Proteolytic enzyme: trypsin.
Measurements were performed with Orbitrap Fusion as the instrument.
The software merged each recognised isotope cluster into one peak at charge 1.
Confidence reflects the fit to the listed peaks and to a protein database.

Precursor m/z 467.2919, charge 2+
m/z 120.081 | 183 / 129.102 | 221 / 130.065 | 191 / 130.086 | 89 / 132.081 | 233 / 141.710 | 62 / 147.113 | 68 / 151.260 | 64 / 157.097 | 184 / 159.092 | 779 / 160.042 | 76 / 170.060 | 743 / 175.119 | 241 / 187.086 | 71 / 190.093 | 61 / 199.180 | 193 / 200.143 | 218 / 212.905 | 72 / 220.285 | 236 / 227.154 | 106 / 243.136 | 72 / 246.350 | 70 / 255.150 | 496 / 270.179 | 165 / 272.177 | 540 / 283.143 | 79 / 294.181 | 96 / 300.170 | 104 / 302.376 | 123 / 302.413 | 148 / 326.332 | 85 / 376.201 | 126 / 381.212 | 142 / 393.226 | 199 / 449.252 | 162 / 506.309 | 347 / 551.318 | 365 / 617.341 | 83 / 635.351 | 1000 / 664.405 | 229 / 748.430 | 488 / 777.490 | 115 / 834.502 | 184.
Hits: {"VGLLGLSFK": "confident, 99%"}
Modifications: none
Chemical formula: C45H76N10O11
Calculated monoisotopic mass: 932.5695 Da
Precursor mass error: -0.3 ppm
Intensity explained: 21%
Bonds covered: 7 of 8
Order taken from the database: G5-L6
Fragment assignments:
immonium F	120.081
a2	129.102
y1-17	130.086
y1	147.113
b2	157.097
b3	270.179
y2	294.181
y3	381.212
y5	551.318
y6	664.405
y7	777.490
y8	834.502